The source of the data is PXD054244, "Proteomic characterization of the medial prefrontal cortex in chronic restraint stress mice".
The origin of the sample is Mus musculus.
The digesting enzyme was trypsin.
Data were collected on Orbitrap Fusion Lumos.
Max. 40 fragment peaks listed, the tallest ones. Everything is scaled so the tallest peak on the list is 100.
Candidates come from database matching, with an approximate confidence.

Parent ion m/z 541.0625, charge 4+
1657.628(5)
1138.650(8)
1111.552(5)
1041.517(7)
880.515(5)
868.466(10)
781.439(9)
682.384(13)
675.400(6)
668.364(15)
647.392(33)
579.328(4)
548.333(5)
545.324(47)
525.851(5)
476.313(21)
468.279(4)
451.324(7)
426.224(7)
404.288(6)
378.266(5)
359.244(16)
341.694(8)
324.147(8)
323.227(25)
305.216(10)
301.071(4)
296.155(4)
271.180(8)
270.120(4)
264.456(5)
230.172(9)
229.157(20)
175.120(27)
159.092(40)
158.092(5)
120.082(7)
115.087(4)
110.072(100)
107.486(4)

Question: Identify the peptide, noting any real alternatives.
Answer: [TMTpro]-VK[TMTpro]DVAGDWHWALR (99%)

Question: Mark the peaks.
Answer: 110.072 immonium H; 158.092 y1-NH3; 159.092 immonium W; 175.120 y1; 271.180 y2-NH3; 296.155 internal WH-CO; 305.216 tag ion; 324.147 internal WH; 341.694 y5 2+; 359.244 y3; 404.288 b1; 426.224 y6-NH3 2+; 476.313 b3 2+; 525.851 b4 2+; 545.324 y4; 647.392 b7 2+; 682.384 y5; 868.466 y6; 1111.552 y9